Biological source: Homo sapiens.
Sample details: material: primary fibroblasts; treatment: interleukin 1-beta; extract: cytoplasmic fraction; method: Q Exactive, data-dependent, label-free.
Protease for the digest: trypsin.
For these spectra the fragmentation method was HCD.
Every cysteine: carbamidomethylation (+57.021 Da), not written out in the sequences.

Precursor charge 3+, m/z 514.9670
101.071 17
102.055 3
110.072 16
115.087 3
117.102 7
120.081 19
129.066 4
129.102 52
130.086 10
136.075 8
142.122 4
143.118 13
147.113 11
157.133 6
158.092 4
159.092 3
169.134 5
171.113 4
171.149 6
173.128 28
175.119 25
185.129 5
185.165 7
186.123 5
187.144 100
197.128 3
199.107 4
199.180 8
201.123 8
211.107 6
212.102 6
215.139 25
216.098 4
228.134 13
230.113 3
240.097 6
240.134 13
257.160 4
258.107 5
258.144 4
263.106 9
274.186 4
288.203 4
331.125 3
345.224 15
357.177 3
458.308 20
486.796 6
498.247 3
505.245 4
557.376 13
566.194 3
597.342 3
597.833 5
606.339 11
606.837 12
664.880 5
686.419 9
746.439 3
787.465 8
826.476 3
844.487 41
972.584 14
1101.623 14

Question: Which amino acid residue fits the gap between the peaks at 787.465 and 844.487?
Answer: Spacing 57.022 -> glycine (G), residue mass 57.021.

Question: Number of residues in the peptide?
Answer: Peptide length = 14 residues.

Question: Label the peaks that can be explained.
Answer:
- y1 +R, 175.12
- y2 +V, 274.19
- y3 +A, 345.22
- y4 +L, 458.31
- y5 +V, 557.38
- y6 +E, 686.42
- y7 +T, 787.47
- y8 +G, 844.49
- y9 +K, 972.58
- y9++, 486.80
- y10 +E, 1101.62
- y12++ +VQ, 664.88
- b2 +TL, 215.14
- y1-NH3, 158.09
- y2-NH3, 257.16
- y8-H2O, 826.48
- y11-H2O++, 606.34
- y11-NH3++, 606.84
- b2-H2O, 197.13
- a2, 187.14
- int AV-CO, 143.12
- int LA-CO, 157.13
- int AV, 171.11
- int LA, 185.13
- int KG, 186.12
- int VQ, 228.13
- int QE-CO, 230.11
- int QE-H2O, 240.10
- int EK-H2O, 240.13
- int QE, 258.11
- int EK, 258.14
- int VQE, 357.18
- imm(Q), 101.07
- imm(E), 102.06

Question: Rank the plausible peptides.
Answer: TLVQEKGTEVLAVR
How sure: high

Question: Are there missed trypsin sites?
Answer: The missed-cleavage count is 1, with no cut after K6.

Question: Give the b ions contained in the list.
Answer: b2.

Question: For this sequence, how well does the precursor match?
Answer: +0.9 ppm, based on a calculated m/z of 514.9665.

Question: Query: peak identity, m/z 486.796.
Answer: m/z 486.796 is labelled y9++, which refers to the last 9 residues (KGTEVLAVR), charge 2+.